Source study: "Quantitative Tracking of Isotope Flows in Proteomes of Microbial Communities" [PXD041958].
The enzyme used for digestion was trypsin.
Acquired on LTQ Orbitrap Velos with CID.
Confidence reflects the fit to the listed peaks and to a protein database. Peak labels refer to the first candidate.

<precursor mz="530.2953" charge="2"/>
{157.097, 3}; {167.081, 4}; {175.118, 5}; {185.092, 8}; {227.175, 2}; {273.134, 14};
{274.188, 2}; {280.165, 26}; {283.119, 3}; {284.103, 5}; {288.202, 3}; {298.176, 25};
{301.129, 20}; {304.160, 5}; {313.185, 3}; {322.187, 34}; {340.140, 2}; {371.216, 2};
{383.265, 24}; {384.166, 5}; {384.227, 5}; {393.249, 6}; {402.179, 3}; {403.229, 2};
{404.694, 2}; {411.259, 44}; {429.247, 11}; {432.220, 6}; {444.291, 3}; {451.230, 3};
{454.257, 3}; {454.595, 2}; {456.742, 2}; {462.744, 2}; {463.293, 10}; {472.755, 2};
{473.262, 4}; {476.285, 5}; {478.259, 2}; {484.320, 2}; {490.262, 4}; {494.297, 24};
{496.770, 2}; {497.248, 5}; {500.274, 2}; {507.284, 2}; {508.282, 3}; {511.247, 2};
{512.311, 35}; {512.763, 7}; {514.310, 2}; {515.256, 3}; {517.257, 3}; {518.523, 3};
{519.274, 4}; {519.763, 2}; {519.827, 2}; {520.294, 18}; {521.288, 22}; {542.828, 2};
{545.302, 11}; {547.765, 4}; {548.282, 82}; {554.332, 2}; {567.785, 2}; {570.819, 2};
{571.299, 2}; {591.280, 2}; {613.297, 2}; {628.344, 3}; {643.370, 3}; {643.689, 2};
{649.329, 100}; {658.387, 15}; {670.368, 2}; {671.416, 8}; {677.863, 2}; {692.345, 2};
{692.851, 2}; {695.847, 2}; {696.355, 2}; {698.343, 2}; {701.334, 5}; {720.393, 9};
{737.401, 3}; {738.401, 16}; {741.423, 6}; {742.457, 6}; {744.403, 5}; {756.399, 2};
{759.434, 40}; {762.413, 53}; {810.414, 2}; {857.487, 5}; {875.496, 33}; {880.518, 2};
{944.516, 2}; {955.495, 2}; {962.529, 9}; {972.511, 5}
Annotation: a2 = 157.097 | b2-H2O = 167.081 | y1 = 175.118 | b2 = 185.092 | internal LL = 227.175 | b3-H2O = 280.165 | b3 = 298.176 | y2 = 322.187 | a4 = 383.265 | b4-H2O = 393.249 | b4 = 411.259 | y7-H2O(2+) = 429.247 | y3 = 451.230 | b5-H2O = 494.297 | b5 = 512.311 | precursor-H2O(2+) = 521.288 | y4 = 548.282 | y5 = 649.329 | b7-H2O = 720.393 | b7 = 738.401 | y6-H2O = 744.403 | y6 = 762.413 | y7-H2O = 857.487 | y7 = 875.496 | y8-H2O = 944.516 | y8 = 962.529
Proposed sequence: PSLLTPEFR - firm
Chemical formula: C49H78N12O14
Monoisotopic mass: 1058.5760 Da
Precursor error: +0.0 ppm
Explained intensity: 65%
Cleavages seen: 8 of 8
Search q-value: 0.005
Cleavage: one end was not made by the enzyme